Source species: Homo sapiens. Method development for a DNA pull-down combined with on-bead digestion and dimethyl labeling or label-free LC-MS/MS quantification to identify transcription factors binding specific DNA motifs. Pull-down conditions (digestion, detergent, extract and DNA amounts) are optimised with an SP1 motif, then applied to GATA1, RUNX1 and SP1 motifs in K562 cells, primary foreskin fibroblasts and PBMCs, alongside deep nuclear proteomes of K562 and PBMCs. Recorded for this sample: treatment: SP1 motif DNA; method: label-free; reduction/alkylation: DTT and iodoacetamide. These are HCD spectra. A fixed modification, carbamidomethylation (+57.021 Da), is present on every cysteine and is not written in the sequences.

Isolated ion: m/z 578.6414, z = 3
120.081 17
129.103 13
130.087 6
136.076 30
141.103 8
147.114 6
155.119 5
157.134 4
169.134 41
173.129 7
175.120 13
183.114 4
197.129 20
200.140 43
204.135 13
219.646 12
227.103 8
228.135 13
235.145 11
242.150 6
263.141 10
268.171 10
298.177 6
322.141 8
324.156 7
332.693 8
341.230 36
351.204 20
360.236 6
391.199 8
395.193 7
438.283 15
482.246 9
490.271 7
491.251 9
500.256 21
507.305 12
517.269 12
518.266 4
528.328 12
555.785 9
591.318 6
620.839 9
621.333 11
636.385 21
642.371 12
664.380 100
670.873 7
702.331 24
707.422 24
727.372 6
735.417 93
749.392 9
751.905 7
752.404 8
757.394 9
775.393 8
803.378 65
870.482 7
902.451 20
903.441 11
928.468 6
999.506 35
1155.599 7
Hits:
1) RIAPPEAPVTGYMFGK, confident
Modifications: none; Chemical formula: C80H124N20O21S; Calculated monoisotopic mass: 1732.8971 Da; Precursor error: +3.1 ppm; Explained intensity: 70%; Cleavages seen: 12 of 15; Protein match: Poly [ADP-ribose] polymerase 1 (PARP1, P09874); Position in protein: 878-893; Precursor neutral mass: 1732.902 Da; Residues whose order the peaks leave open: R1-A3, G11-Y12
Ions assigned:
- imm F, 120.081
- y1-H2O+, 129.103
- y1-NH3+, 130.087
- imm Y, 136.076
- y1+, 147.114
- int(PV-CO), 169.134
- int(PV), 197.129
- y2+, 204.135
- b4++, 219.646
- int(PE), 227.103
- b5++, 268.171
- int(PVT), 298.177
- int(TGY), 322.141
- int(PPE), 324.156
- b6++, 332.693
- b3+, 341.230
- y3+, 351.204
- int(APPE), 395.193
- b4+, 438.283
- y4+, 482.246
- y9-H2O++, 491.251
- y9++, 500.256
- int(PVTGY), 518.266
- int(PPEAPV), 591.318
- a6+, 636.385
- b6+, 664.380
- y6+, 702.331
- a7+, 707.422
- b7+, 735.417
- y7+, 803.378
- y8+, 902.451
- y9+, 999.506